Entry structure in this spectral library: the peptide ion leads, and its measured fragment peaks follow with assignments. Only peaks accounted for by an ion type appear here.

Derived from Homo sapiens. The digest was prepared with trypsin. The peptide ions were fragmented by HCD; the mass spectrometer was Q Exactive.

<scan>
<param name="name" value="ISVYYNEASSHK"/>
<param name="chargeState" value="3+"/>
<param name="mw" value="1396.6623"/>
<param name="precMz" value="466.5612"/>
<masses>129.102 136.076 147.113 159.113 173.129 187.108 201.124 235.144 263.139 282.181 284.172 350.170 458.236 529.273 549.746 658.315 772.358 918.398 935.423 1098.485</masses>
<heights>13 100 7 30 29 26 16 14 6 7 7 6 16 16 12 9 25 5 23 16</heights>
<ion>"y1-H2O" "imm(Y)" "y1" "int. SV-CO" "a2" "int. SV" "b2" "int. VY-CO" "int. VY" "b3-H2O" "y2" "int. SVY" "y4" "y5" "y9 2+" "y6" "y7" "y8-NH3" "y8" "y9"</ion>
</scan>
Certainty: 0.99

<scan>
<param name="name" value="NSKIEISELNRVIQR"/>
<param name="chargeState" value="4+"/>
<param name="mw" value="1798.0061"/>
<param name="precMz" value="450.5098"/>
<masses>175.119 215.139 243.134 303.179 313.150 393.241 505.299 505.799 514.305 548.814 557.821 572.304 614.363 669.880 678.884 735.426 735.926</masses>
<heights>17 5 5 5 8 13 5 6 39 7 100 16 16 5 14 12 15</heights>
<ion>"y1" "int. IE-CO" "int. IE" "y2" "b3-NH3" "y6 2+" "y8-H2O 2+" "y8-H2O 2+ isotope" "y8 2+" "y9-H2O 2+" "y9 2+" "b5" "y10 2+" "y11-H2O 2+" "y11 2+" "y12 2+" "y12 2+ isotope"</ion>
</scan>
Certainty: 0.99

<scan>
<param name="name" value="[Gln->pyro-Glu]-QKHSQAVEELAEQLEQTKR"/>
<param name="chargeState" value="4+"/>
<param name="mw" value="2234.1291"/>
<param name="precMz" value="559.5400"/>
<masses>175.119 259.093 323.651 332.165 359.187 507.273 510.741 516.277 532.321 551.797 608.339 661.362 663.322 663.854 672.860 728.377 737.381 762.392 774.446 902.506 1020.474 1031.547</masses>
<heights>37 24 24 19 40 25 19 34 41 100 61 65 42 18 36 25 65 25 48 28 20 25</heights>
<ion>"y1" "int. EE" "b6-NH3 2+" "b6 2+" "b3-H2O" "y8-H2O 2+" "b9 2+" "y8 2+" "y4" "y9 2+" "y10 2+" "y5" "b6" "y11-H2O 2+" "y11 2+" "y12-H2O 2+" "y12 2+" "b7" "y6" "y7" "b9" "y8"</ion>
</scan>
Certainty: 0.99